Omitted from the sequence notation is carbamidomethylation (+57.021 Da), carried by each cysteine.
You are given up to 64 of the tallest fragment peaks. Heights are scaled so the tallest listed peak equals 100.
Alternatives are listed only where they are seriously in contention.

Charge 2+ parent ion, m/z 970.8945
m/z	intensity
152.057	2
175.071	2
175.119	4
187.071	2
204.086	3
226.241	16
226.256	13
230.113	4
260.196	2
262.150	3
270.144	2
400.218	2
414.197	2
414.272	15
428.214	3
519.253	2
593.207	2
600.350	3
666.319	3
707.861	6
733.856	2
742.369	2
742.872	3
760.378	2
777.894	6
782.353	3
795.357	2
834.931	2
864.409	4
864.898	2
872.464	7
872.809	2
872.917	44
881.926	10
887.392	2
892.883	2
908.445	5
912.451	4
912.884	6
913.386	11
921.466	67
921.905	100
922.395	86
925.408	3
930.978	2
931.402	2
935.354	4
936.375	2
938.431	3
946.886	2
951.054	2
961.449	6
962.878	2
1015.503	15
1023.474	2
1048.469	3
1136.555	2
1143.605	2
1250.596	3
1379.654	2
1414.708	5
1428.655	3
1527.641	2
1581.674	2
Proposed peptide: S[Phospho]RS[Phospho]AENIDLEFQESR (0.99)
Chemical formula: C73H119N23O35P2
Explained intensity: 26%
Bond coverage: 10 of 14
Order not fixed by the main ion series: R2-E5, Q12-E13
Marked peaks: 175.119: y1; 262.150: y2; 519.253: y4; 666.319: y5; 795.357: y6; 908.445: y7; 1023.474: y8; 1136.555: y9; 1250.596: y10; 887.392: y14(2+); 593.207: b5-H3PO4; 935.354: b8-H3PO4; 921.905: parent-H3PO4(2+); 428.214: internal-AENI

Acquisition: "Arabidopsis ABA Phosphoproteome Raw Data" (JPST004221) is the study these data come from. The biological material was derived from Arabidopsis thaliana. Sample details: strain: Col-0; genotype: wild type; material: root; treatment: abscisic acid (ABA); dose: 50 µM; time: 0 min; extract: phosphopeptide enrichment (HAMMOC). The protein sample was treated with trypsin for digestion. Note that the data were acquired on Q Exactive with HCD fragmentation.